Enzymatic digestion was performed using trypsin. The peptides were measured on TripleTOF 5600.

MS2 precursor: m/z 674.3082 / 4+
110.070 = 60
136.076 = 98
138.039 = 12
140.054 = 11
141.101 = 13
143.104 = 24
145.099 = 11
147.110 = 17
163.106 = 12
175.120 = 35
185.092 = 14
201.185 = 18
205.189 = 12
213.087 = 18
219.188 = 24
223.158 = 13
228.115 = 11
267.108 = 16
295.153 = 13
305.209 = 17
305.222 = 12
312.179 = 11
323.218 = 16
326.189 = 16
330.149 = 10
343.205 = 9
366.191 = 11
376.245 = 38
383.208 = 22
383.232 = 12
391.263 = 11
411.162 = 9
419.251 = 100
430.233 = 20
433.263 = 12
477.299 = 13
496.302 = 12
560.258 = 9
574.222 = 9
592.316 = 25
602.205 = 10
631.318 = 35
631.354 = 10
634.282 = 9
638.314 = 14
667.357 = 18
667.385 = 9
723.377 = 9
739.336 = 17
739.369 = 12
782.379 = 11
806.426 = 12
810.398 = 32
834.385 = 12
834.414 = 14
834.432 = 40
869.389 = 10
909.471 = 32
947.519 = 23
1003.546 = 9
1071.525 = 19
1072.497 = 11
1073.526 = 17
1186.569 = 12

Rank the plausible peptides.
(+304.21)-NPDYYGDEHLDTTSDGNLAHR [very strong]

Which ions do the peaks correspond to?
175.120 -> y1 | 312.179 -> y2 | 383.208 -> y3 | 496.302 -> y4 | 667.357 -> y6 | 782.379 -> y7 | 1071.525 -> y10 | 869.389 -> y16++ | 634.282 -> y17+++ | 419.251 -> b1 | 295.153 -> y2-NH3 | 366.191 -> y3-NH3 | 391.263 -> a1 | 110.070 -> immonium H | 136.076 -> immonium Y | 305.209 -> tag ion

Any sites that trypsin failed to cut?
Zero missed sites.

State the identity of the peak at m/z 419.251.
m/z 419.251 is assigned as b1, that is, the first residue (N), charge 1+.

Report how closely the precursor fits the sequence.
With a calculated m/z of 674.3138, the error comes to -8.3 ppm.

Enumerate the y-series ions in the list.
y1, y2, y3, y4, y6, y7, y10, y16 and y17.